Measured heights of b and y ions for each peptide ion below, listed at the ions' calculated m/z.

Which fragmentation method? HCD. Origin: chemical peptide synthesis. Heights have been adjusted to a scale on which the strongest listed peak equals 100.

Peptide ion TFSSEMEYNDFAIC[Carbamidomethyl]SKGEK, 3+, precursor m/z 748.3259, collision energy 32
147.113 24 y1
249.123 43 b2
333.177 20 y3
548.304 43 y5
634.801 12 y11++
708.334 100 y6
780.854 15 y13++
821.419 59 y7
846.374 18 y14++
892.456 72 y8
997.927 44 y17++
1039.524 49 y9
1154.551 39 y10
1268.594 46 y11
1431.657 47 y12

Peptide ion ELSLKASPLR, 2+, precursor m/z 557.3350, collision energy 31
175.119 14 y1
243.134 14 b2
288.203 1 y2
330.166 18 b3
336.214 15 y6++
385.256 10 y3
392.756 8 y7++
436.272 46 y8++
443.250 2 b4
472.288 32 y4
492.814 20 y9++
543.325 100 y5
642.382 5 b6
671.420 68 y6
729.414 2 b7
784.504 21 y7
871.536 41 y8
939.551 2 b9
984.620 1 y9

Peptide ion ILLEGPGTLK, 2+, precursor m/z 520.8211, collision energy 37
147.113 6 y1
227.175 79 b2
258.163 1 y5++
260.197 9 y2
340.259 4 b3
351.195 3 y7++
361.245 7 y3
407.737 1 y8++
418.266 3 y4
464.279 1 y9++
469.302 1 b4
515.319 35 y5
572.340 95 y6
701.383 55 y7
781.445 1 b8
814.467 100 y8
927.551 26 y9